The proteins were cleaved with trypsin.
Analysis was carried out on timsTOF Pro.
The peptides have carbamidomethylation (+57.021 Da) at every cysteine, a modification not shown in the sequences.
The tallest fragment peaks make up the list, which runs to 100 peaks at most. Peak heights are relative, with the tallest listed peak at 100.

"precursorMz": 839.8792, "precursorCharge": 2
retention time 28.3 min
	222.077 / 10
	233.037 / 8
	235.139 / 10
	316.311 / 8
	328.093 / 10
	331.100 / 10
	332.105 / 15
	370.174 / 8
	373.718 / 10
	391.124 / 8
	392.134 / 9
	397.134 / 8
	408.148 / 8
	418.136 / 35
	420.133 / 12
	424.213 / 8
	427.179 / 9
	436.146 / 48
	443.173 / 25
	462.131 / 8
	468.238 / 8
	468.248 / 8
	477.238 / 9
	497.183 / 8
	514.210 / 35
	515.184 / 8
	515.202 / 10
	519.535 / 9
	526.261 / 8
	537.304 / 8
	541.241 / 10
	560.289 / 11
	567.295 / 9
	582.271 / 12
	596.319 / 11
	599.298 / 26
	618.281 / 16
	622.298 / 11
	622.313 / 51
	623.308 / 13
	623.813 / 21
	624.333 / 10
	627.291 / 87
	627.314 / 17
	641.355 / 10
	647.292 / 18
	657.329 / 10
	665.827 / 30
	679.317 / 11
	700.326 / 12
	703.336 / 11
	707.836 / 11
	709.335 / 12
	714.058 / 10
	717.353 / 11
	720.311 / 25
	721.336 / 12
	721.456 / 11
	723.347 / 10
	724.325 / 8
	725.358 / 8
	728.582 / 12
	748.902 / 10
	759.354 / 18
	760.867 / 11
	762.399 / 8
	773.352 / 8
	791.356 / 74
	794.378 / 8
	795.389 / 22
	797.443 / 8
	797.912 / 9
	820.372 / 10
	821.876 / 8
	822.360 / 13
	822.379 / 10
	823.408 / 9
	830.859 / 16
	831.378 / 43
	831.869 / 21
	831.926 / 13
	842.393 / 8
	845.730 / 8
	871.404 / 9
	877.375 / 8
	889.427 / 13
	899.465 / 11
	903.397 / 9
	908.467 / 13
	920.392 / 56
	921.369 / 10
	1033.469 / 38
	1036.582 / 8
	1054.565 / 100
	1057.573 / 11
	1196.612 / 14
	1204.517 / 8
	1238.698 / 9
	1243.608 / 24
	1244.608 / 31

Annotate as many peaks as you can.
y4 at 560.289; y5 at 720.311; y6 at 791.356; y7 at 920.392; y8 at 1033.469; y10 at 1243.608; y10++ at 622.313; y11++ at 665.827; b4 at 436.146; b7 at 759.354; y6-H2O at 773.352; y12-NH3++ at 707.836; b3-H2O at 331.100; b4-H2O at 418.136; b5-H2O at 515.184; a4 at 408.148; prec-H2O++ at 830.859; prec-NH3++ at 831.378; y10 isotope at 1244.608

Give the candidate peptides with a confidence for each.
{"CSTSPLLEACTFHR": 0.99}

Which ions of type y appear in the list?
y4, y5, y6, y7, y8, y10 and y11.

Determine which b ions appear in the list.
b4 and b7.